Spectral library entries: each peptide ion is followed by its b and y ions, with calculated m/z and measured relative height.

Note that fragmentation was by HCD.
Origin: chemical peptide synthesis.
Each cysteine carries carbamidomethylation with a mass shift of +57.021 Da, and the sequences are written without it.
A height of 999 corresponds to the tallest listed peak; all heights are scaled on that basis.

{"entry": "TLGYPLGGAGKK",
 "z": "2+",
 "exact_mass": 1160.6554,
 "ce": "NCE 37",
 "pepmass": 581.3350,
 "mz": [727.446, 215.139, 272.160, 947.531, 517.309, 364.227, 630.393, 147.113, 332.229, 460.288, 890.509, 403.266, 474.269, 275.208, 435.224],
 "intensity": [999, 529, 500, 390, 300, 150, 130, 90, 90, 80, 50, 40, 40, 30, 30],
 "ann": ["y8", "b2", "b3", "y10", "y6", "y8 2+", "y7", "y1", "y3", "y5", "y9", "y4", "y10 2+", "y2", "b4"]}

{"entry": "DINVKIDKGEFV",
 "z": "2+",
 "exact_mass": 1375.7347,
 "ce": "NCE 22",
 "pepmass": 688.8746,
 "mz": [630.335, 574.819, 631.361, 343.161, 265.155, 935.520, 807.425, 442.230, 556.801, 1112.595, 694.341, 229.118, 683.409, 798.436, 1034.588, 579.314, 926.531, 1148.631, 118.086, 451.219],
 "intensity": [999, 599, 579, 569, 529, 490, 350, 320, 320, 280, 250, 210, 150, 140, 130, 120, 110, 100, 50, 50],
 "ann": ["b11 2+", "y10 2+", "y11 2+", "b3", "y2", "y8", "y7", "b4", "b10 2+", "b10", "y6", "b2", "b6", "b7", "y9", "y5", "b8", "y10", "y1", "y4"]}

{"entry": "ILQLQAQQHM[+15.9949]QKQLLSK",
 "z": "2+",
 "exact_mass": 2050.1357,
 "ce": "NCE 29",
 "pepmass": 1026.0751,
 "mz": [355.234, 852.964, 468.318, 909.506, 460.313, 347.229, 588.372, 848.962, 1455.774, 912.991, 1128.619, 796.422, 716.466, 227.175, 596.377, 1060.590, 1583.832, 667.414, 844.525, 1384.737, 923.531, 991.560, 234.145, 792.420, 953.022, 1335.684, 1256.678, 1463.779, 1591.837],
 "intensity": [999, 460, 408, 408, 368, 329, 329, 302, 289, 250, 250, 237, 223, 210, 210, 210, 197, 184, 184, 184, 171, 171, 158, 118, 118, 118, 105, 105, 92],
 "ann": ["b3", "b14 2+", "b4", "b15 2+", "y4", "y3", "y5", "y14 2+", "y12", "y15 2+", "y9", "b13 2+", "y6", "b2", "b5", "b9", "y13", "b6", "y7", "y11", "b8", "y8", "y2", "y13 2+", "b16 2+", "b11", "y10", "b12", "b13"]}

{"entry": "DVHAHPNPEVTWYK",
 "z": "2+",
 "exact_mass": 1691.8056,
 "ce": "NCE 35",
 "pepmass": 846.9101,
 "mz": [352.162, 423.199, 310.176, 560.258, 499.228, 147.113, 1133.563, 771.353, 922.467, 597.303, 496.255, 997.449, 548.762, 599.286, 1096.517, 1036.510, 789.397, 1197.565, 386.180, 635.814, 696.372, 1341.659, 692.326],
 "intensity": [999, 829, 549, 549, 460, 450, 400, 270, 270, 260, 170, 160, 130, 130, 100, 90, 80, 80, 70, 70, 70, 70, 60],
 "ann": ["b3", "b4", "y2", "b5", "b9 2+", "y1", "y9", "b7", "y7", "y4", "y3", "b9", "b10 2+", "b11 2+", "b10", "y8", "y13 2+", "b11", "b7 2+", "y10 2+", "y5", "y11", "b12 2+"]}

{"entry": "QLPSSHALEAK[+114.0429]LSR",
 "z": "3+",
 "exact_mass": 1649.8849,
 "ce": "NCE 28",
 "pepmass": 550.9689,
 "mz": [705.378, 817.453, 242.150, 688.410, 656.852, 375.235, 930.537, 262.151, 613.336, 617.373, 1001.574, 569.820, 175.119, 344.709, 409.230, 761.920, 309.190],
 "intensity": [999, 100, 90, 80, 70, 50, 50, 40, 40, 40, 40, 30, 20, 20, 20, 20, 10],
 "ann": ["y12 2+", "y6", "b2", "y5", "y11 2+", "y3", "y7", "y2", "y10 2+", "y4", "y8", "y9 2+", "y1", "y5 2+", "y6 2+", "y13 2+", "y4 2+"]}

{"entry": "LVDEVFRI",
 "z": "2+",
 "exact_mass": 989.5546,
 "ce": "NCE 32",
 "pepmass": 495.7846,
 "mz": [778.409, 877.478, 663.382, 213.160, 534.340, 132.102, 435.271, 328.187, 288.203],
 "intensity": [999, 200, 190, 110, 100, 90, 80, 40, 20],
 "ann": ["y6", "y7", "y5", "b2", "y4", "y1", "y3", "b3", "y2"]}

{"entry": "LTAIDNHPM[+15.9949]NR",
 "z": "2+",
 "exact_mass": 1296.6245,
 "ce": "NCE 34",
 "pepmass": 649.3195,
 "mz": [533.250, 899.379, 592.777, 542.254, 670.309, 215.139, 784.352, 506.735, 1083.500, 450.193, 765.389, 286.176, 392.680, 1012.463, 175.119, 289.162, 335.658, 514.287, 399.260, 436.197, 383.198, 1184.548, 628.330],
 "intensity": [999, 430, 280, 260, 220, 210, 210, 200, 150, 140, 140, 120, 120, 110, 90, 70, 60, 50, 40, 40, 30, 30, 20],
 "ann": ["y4", "y7", "y10 2+", "y9 2+", "y5", "b2", "y6", "y8 2+", "y9", "y7 2+", "b7", "b3", "y6 2+", "y8", "y1", "y2", "y5 2+", "b5", "b4", "y3", "b7 2+", "y10", "b6"]}

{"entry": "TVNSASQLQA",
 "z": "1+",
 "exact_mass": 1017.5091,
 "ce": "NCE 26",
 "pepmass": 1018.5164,
 "mz": [801.410, 688.326, 473.235, 546.288, 218.114, 929.469, 459.256, 818.400, 560.267, 331.198, 315.166, 402.198, 201.123, 704.357, 617.325],
 "intensity": [999, 559, 330, 250, 240, 230, 220, 220, 210, 190, 160, 160, 80, 80, 60],
 "ann": ["b8", "b7", "b5", "y5", "y2", "b9", "y4", "y8", "b6", "y3", "b3", "b4", "b2", "y7", "y6"]}

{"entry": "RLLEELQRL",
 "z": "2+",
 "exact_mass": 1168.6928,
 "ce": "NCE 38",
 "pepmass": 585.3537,
 "mz": [641.362, 900.515, 754.446, 787.431, 882.504, 512.319, 1013.599, 519.806, 658.388, 416.262, 383.277, 132.102, 270.192, 288.203, 377.727],
 "intensity": [999, 679, 500, 420, 390, 370, 290, 220, 210, 190, 110, 90, 70, 70, 30],
 "ann": ["b5", "y7", "b6", "y6", "b7", "b4", "y8", "b8 2+", "y5", "y3", "b3", "y1", "b2", "y2", "b6 2+"]}

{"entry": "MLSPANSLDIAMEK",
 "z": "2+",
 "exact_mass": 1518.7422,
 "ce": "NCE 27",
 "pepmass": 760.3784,
 "mz": [594.800, 638.316, 1188.593, 1275.625, 245.132, 332.164, 1020.503, 906.460, 1091.540, 706.344, 478.233, 819.428, 591.317, 407.196, 147.113, 276.155, 1388.709, 614.297, 694.858, 1042.524],
 "intensity": [999, 729, 519, 330, 290, 220, 210, 140, 110, 90, 80, 80, 70, 50, 30, 30, 30, 20, 20, 10],
 "ann": ["y11 2+", "y12 2+", "y11", "y12", "b2", "b3", "y9", "y8", "y10", "y6", "y4", "y7", "y5", "y3", "y1", "y2", "y13", "b6", "y13 2+", "b10"]}

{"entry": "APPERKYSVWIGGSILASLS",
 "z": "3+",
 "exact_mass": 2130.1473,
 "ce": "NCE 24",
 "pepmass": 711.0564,
 "mz": [957.018, 821.441, 913.502, 877.983, 219.134, 664.362, 764.899, 106.050, 306.166, 1013.560, 377.203, 933.510, 1202.678, 490.287, 514.780],
 "intensity": [999, 809, 523, 500, 262, 119, 119, 71, 71, 71, 48, 48, 48, 24, 24],
 "ann": ["b18 2+", "b15 2+", "b17 2+", "b16 2+", "y2", "b11 2+", "b14 2+", "y1", "y3", "b19 2+", "y4", "y17 2+", "y12", "y5", "b9 2+"]}

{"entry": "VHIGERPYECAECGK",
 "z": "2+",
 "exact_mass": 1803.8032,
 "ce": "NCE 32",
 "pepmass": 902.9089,
 "mz": [237.135, 364.165, 1441.653, 1568.683, 1455.599, 853.375, 350.219, 784.845, 204.134, 1081.542, 1113.434, 692.384, 1312.610, 724.275, 721.330, 621.290, 493.208, 656.809, 147.113, 564.245, 1269.535, 801.345, 829.856, 536.283, 1241.573, 1658.705, 952.500, 1398.578, 1601.683],
 "intensity": [999, 589, 450, 440, 410, 380, 330, 280, 250, 160, 160, 150, 150, 140, 130, 120, 110, 100, 90, 90, 90, 80, 80, 50, 50, 50, 40, 40, 30],
 "ann": ["b2", "y3", "b12", "y13", "y12", "y14 2+", "b3", "y13 2+", "y2", "b9", "y9", "b6", "b11", "y6", "b12 2+", "b10 2+", "y4", "b11 2+", "y1", "y5", "y10", "b13 2+", "b14 2+", "b5", "b10", "b14", "b8", "y11", "b13"]}